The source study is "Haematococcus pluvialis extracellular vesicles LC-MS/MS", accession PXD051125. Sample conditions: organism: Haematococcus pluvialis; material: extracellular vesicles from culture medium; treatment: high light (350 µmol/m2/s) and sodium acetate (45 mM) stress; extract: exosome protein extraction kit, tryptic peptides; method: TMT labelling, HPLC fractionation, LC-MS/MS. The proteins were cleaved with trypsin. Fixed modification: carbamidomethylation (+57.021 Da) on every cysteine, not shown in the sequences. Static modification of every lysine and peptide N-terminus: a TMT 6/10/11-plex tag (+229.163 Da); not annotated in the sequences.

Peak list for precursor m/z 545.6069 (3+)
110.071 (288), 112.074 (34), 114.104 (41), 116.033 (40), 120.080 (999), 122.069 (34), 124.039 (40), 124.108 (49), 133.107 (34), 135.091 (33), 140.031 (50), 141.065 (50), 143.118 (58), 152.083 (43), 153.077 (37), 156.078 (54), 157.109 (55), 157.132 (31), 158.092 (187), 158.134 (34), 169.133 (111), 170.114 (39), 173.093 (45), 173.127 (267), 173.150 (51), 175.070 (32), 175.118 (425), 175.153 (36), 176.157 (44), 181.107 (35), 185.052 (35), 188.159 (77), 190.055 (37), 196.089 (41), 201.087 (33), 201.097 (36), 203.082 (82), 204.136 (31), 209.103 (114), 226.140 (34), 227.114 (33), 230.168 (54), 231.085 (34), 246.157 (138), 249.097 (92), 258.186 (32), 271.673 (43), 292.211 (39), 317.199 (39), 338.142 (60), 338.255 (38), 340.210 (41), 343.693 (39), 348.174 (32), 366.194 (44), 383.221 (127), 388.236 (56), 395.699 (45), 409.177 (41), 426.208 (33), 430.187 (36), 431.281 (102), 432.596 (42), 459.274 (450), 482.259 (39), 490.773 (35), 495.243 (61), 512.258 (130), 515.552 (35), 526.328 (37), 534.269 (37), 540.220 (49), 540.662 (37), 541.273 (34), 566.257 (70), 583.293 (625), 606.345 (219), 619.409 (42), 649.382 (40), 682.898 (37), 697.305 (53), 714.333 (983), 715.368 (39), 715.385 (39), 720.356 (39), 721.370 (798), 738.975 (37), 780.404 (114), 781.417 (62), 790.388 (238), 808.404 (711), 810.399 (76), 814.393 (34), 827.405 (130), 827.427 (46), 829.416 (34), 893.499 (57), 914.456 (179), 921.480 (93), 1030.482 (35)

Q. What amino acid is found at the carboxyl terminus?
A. Arginine [R].

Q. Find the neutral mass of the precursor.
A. Computed: 1633.799 Da. Method: (m/z − 1.00728) × 3.

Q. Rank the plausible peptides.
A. SAAFDSIMAEHAR 99%

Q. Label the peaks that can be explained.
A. 110.071: imm(H) | 120.080: imm(F) | 157.109: y(1)-H2O | 158.092: y(1)-NH3 | 173.093: internal AE-CO | 175.118: y(1) | 181.107: internal HA-CO | 201.087: internal AE | 209.103: internal HA | 230.168: tag ion | 246.157: y(2) | 317.199: b(1) | 338.142: internal AEH | 366.194: y(3)-NH3 | 383.221: y(3) | 388.236: b(2) | 431.281: a(3) | 459.274: b(3) | 512.258: y(4) | 566.257: y(5)-NH3 | 583.293: y(5) | 606.345: b(4) | 697.305: y(6)-NH3 | 714.333: y(6) | 721.370: b(5) | 780.404: a(6) | 790.388: b(6)-H2O | 808.404: b(6) | 810.399: y(7)-NH3 | 827.427: y(7) | 914.456: y(8) | 921.480: b(7)